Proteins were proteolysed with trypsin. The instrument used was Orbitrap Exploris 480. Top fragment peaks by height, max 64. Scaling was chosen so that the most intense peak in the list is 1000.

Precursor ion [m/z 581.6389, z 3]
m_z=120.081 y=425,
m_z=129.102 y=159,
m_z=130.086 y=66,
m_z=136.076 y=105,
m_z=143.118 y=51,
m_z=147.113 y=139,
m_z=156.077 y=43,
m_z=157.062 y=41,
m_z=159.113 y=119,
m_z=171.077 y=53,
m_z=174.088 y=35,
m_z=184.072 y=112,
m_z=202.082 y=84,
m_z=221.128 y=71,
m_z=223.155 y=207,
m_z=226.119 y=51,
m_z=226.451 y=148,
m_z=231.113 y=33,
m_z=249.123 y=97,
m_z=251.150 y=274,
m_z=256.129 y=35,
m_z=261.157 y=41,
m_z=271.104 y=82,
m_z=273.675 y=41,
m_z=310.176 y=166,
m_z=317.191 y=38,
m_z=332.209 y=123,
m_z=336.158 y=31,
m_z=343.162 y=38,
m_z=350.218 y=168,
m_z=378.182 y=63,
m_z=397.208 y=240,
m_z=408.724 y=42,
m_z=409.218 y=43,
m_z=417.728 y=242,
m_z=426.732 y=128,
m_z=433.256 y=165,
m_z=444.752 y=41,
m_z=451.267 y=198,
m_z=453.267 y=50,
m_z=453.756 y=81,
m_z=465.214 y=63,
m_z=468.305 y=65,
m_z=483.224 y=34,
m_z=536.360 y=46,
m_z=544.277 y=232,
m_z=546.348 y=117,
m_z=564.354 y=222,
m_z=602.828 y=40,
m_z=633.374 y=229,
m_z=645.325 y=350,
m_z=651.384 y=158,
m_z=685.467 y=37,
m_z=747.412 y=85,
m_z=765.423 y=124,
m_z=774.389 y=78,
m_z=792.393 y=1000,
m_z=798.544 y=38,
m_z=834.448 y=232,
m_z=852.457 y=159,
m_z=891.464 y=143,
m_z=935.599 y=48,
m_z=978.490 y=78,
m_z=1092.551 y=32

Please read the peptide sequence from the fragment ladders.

Precursor m/z = 581.6389, charge = 3+, neutral mass = 1741.895 Da.

y series, C-terminal end first, starting from the mass of water plus a proton (19.018):
y1 147.113: +128.095 = K
y2 310.176: +163.063 = Y
y3 397.208: +87.032 = S
y4 544.277: +147.069 = F
y5 645.325: +101.048 = T
y6 792.393: +147.068 = F
y7 891.464: +99.071 = V
y8 978.490: +87.026 = S
From the last y ion to the whole peptide (MH+): 764.41 = a stretch that the mass alone does not identify

Beginning at a proton (1.007), read the b ions from the N-terminus:
b2 251.150: +250.143 = possibly H + L/I
b3 350.218: +99.068 = V
b4 451.267: +101.049 = T
b5 564.354: +113.087 = L/I
b6 651.384: +87.030 = S
b7 765.423: +114.039 = N
b8 852.457: +87.034 = S

These steps get as far as <250.143>VTLSNSVFTFSYK, leaving the gaps open. Mass does not tell L from I, so L stands for either.

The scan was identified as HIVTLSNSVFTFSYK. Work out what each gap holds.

HI weighs 250.143, for the gap of 250.143.
Calculated mass 1741.904 Da; observed 1741.895 Da.

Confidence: 0.90
Interpreted peaks: 147.113 = y1, 310.176 = y2, 397.208 = y3, 544.277 = y4, 645.325 = y5, 792.393 = y6, 891.464 = y7, 978.490 = y8, 251.150 = b2, 350.218 = b3, 451.267 = b4, 564.354 = b5, 651.384 = b6, 765.423 = b7, 852.457 = b8, 426.732 = b8²⁺, 129.102 = y1-H2O, 130.086 = y1-NH3, 774.389 = y6-H2O, 332.209 = b3-H2O, 433.256 = b4-H2O, 273.675 = b5-H2O²⁺, 633.374 = b6-H2O, 317.191 = b6-H2O²⁺, 747.412 = b7-H2O, 834.448 = b8-H2O, 417.728 = b8-H2O²⁺, 223.155 = a2, 536.360 = a5, 174.088 = internal-SN-CO, 184.072 = internal-SN-H2O, 202.082 = internal-SN, 221.128 = internal-FT-CO, 231.113 = internal-FT-H2O, 249.123 = internal-FT, 336.158 = internal-TFS, 483.224 = internal-FTFS, 120.081 = Imm-F, 136.076 = Imm-Y